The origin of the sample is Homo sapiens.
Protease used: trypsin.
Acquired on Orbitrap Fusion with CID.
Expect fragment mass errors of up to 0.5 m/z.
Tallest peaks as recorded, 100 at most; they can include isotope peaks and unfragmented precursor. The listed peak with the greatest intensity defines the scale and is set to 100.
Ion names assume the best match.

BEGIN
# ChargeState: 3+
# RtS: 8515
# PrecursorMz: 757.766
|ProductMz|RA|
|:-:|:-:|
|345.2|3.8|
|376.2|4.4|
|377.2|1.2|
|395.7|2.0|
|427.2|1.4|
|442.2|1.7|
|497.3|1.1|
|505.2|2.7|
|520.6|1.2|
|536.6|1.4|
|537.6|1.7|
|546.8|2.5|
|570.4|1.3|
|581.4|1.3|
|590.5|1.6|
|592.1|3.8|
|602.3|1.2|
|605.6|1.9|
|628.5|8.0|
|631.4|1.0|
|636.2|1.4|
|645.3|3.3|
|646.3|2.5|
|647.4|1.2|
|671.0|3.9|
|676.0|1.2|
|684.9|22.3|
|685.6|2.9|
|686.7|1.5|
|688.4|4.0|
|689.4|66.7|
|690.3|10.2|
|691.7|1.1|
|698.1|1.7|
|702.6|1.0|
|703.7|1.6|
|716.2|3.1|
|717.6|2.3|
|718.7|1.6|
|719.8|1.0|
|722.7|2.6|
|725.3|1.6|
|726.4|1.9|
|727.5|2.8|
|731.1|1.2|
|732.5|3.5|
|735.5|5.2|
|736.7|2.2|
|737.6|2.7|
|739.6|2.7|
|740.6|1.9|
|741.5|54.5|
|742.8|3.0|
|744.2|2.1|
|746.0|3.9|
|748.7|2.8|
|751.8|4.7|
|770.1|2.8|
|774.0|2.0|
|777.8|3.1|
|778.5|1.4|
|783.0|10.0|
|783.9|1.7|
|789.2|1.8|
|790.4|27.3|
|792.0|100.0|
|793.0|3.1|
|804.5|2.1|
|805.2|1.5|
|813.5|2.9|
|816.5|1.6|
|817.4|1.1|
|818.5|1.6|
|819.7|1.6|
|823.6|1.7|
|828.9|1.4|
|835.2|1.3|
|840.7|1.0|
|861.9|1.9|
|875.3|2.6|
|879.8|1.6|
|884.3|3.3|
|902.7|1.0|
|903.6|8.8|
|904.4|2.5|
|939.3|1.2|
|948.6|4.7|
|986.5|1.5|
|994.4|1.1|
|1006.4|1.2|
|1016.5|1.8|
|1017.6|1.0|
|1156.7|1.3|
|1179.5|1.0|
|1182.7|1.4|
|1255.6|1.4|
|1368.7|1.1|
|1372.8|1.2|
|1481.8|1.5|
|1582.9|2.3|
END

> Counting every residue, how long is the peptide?
A total of 18 residues.

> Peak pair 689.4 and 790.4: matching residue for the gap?
Observed difference: 101.0. Matching residue: threonine (T). Residue mass: 101.0.

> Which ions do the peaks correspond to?
| m/z | ion |
|---|---|
| 792.0 | b14++ |
| 689.4 | y4 |
| 741.5 | b13++ |
| 790.4 | y5 |
| 684.9 | b12++ |
| 690.3 | y4 isotope |
| 783.0 | b14-H2O++ |
| 903.6 | y6 |
| 628.5 | b11++ |
| 948.6 | b17++ |
| 751.8 | parent-H2O+++ |
| 376.2 | y1 |
| 345.2 | y4++ |
| 592.1 | y3 |
| 505.2 | y2 |
| 546.8 | b10++ |
| 1582.9 | b14 |
| 377.2 | y1 isotope |

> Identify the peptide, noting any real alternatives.
REPLPSLEAVYLITPSEK(tmt)
Estimated confidence: very high, 99%

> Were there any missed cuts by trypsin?
Missed cleavage count: 1; located after R1.

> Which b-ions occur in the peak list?
b10, b11, b12, b13, b14 and b17.